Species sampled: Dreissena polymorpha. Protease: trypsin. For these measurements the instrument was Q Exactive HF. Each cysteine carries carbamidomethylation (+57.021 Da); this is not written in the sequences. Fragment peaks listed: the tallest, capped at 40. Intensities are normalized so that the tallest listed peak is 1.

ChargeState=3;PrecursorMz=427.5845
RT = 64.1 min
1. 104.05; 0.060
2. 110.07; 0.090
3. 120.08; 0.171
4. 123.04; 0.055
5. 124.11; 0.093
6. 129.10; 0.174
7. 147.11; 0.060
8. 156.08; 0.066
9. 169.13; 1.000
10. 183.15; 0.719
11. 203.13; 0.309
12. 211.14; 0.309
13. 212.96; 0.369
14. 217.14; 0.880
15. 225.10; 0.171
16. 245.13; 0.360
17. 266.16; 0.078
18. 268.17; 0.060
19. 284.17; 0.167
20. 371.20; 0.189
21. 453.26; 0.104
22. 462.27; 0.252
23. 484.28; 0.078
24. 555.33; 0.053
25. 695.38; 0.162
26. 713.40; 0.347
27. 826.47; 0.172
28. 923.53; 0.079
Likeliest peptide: LMLPLGTALSHK
P(correct): 0.99
Precursor error: -0.4 ppm; Explained intensity: 69%; Bonds covered: 9 of 11; Source protein: Vitellogenin domain-containing protein (DPMN_192633, A0A9D4BFA6); Protein's organism: Dreissena polymorpha; Measured neutral mass: 1279.732 Da; Cleavage: one end was not made by the enzyme
Assigned peaks: 147.11 is y1+, 284.17 is y2+, 371.20 is y3+, 484.28 is y4+, 555.33 is y5+, 713.40 is y7+, 826.47 is y8+, 923.53 is y9+, 462.27 is y9++, 245.13 is b2+, 129.10 is y1-H2O+, 266.16 is y2-H2O+, 695.38 is y7-H2O+, 453.26 is y9-H2O++, 217.14 is a2+, 183.15 is int. LP-CO, 211.14 is int. LP, 225.10 is int. SH, 268.17 is int. PLG, 104.05 is M immonium, 110.07 is H immonium